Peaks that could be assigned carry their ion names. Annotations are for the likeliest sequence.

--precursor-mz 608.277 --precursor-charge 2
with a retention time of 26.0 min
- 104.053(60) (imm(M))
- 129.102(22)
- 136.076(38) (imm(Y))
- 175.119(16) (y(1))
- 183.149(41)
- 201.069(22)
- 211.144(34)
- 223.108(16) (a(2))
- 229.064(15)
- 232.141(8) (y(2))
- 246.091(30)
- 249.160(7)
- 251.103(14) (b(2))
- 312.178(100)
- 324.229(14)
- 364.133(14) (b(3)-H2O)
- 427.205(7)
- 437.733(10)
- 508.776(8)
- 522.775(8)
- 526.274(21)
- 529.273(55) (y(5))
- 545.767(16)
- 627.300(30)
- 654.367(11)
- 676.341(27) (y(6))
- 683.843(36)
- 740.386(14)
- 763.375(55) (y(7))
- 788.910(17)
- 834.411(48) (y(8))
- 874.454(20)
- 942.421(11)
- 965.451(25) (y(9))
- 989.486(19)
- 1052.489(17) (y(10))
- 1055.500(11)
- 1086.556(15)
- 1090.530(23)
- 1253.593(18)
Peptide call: YSMASFPAEGR
Confidence: 99%
Modified residues: none
Monoisotopic mass: 1214.5390 Da
Cleavages seen: 8 of 10
Protein match: Na(+)-translocating NADH-quinone reductase subunit F (nqrF, F0RB60)
Location: 224-234
Taxon: Cellulophaga lytica

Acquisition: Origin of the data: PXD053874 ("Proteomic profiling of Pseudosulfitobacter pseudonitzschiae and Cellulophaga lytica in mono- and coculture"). The study covers Cellulophaga lytica and Pseudosulfitobacter pseudonitzschiae. The protease here was trypsin. Instrument: Orbitrap Exploris 480; fragmentation: HCD.